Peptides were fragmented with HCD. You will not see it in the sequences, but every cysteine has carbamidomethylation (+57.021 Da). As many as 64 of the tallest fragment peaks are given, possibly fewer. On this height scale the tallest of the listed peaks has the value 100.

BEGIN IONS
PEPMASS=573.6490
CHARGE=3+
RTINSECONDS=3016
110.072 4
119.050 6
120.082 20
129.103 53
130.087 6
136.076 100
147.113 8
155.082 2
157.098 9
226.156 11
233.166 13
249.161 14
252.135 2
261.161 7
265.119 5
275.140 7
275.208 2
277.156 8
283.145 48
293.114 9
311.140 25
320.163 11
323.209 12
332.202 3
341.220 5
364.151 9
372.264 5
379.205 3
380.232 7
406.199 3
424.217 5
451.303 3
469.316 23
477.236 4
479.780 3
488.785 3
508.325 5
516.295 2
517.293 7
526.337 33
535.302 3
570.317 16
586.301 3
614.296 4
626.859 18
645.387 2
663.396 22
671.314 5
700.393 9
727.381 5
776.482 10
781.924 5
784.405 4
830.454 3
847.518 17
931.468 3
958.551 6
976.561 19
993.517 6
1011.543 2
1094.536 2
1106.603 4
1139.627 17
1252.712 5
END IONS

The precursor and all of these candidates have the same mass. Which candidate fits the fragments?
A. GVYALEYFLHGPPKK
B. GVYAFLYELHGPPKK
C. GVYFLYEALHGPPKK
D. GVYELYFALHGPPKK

GVYFLYEALHGPPKK, candidate C. How many b and y ions match? 12 for A, 12 for B, 19 for C and 13 for D.

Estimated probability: 0.99
Fragment assignments:
110.072	imm(H)
120.082	imm(F)
129.103	a2+
130.087	y1-NH3+
136.076	imm(Y)
147.113	y1+
155.082	int GP
157.098	b2+
226.156	int PK
233.166	int FL-CO
249.161	int LY-CO
252.135	int GPP
261.161	int FL
265.119	int YE-CO
275.208	y2+
277.156	int LY
283.145	int YF-CO
293.114	int YE
311.140	int YF
320.163	b3+
323.209	int PPK
332.202	y6++
364.151	int YEA
372.264	y3+
380.232	y7-NH3++
406.199	int LYE
451.303	y4-H2O+
469.316	y4+
477.236	int LYEA
479.780	y9-H2O++
488.785	y9++
526.337	y5+
570.317	y10++
626.859	y11++
663.396	y6+
700.393	y12++
776.482	y7+
781.924	y13++
847.518	y8+
958.551	y9-H2O+
976.561	y9+
1139.627	y10+
1252.712	y11+